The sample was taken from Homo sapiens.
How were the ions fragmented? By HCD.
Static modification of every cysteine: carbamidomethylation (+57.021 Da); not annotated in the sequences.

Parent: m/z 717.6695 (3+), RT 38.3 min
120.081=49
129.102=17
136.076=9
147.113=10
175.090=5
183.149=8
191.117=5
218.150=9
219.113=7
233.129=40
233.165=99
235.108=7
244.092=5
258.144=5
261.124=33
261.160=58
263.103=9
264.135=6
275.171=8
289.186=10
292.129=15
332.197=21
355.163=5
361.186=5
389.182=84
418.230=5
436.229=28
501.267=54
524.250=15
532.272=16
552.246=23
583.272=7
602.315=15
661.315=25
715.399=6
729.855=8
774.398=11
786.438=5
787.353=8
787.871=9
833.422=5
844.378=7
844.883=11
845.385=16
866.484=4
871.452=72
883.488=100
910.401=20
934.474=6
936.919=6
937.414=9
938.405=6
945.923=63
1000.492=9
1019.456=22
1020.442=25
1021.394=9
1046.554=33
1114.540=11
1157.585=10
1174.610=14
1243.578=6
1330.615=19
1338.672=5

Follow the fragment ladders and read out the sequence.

The precursor appears at m/z 717.6695 with charge 3+; its neutral mass is 2149.987 Da.

y ions: C-terminus first, starting mass water plus a proton (19.018):
y1 147.113: +128.095 = K
y2 218.150: +71.037 = A
y3 289.186: +71.036 = A
y4 418.230: +129.044 = E
y5 532.272: +114.042 = N
y6 661.315: +129.043 = E
y7 774.398: +113.083 = L/I
y8 871.452: +97.054 = P
y9 1000.492: +129.040 = E
y10 1114.540: +114.048 = N
y11 1243.578: +129.038 = E
y12 1330.615: +87.037 = S
End of the y ladder to MH+: 820.38 = residues not identified by this step

b ladder as read from the N-terminus, with a proton (1.007) as the base:
b2 261.160: +260.153 = a mass that would fit F + L/I
b3 332.197: +71.037 = A

The complement of y 1330.615 lies 489.19 from b 332.197: residues not identified by this step

Putting the steps together: {260.153}A{489.19}SENEPLENEAAK. This is not a full sequence. L stands for leucine or isoleucine, which have the same mass.

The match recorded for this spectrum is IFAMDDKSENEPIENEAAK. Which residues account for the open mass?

The gap of 260.153 is IF, calculated 260.152.
The gap of 489.19 is MDDK, calculated 489.189.
Total: 2149.984 Da calculated, 2149.987 Da from the precursor.

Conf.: 99%
What each peak is:
| m/z | ion |
|---|---|
| 147.113 | y1 |
| 218.150 | y2 |
| 289.186 | y3 |
| 418.230 | y4 |
| 532.272 | y5 |
| 661.315 | y6 |
| 774.398 | y7 |
| 871.452 | y8 |
| 436.229 | y8(2+) |
| 1000.492 | y9 |
| 1114.540 | y10 |
| 1243.578 | y11 |
| 1330.615 | y12 |
| 729.855 | y13(2+) |
| 844.883 | y15(2+) |
| 910.401 | y16(2+) |
| 945.923 | y17(2+) |
| 1019.456 | y18(2+) |
| 261.160 | b2 |
| 332.197 | b3 |
| 129.102 | y1-H2O |
| 936.919 | y17-H2O(2+) |
| 937.414 | y17-NH3(2+) |
| 1020.442 | b9-NH3 |
| 233.165 | a2 |
| 191.117 | internal FA-CO |
| 219.113 | internal FA |
| 244.092 | internal EN |
| 583.272 | internal PIENE |
| 120.081 | Imm-F |
| 845.385 | y15(2+) iso1 |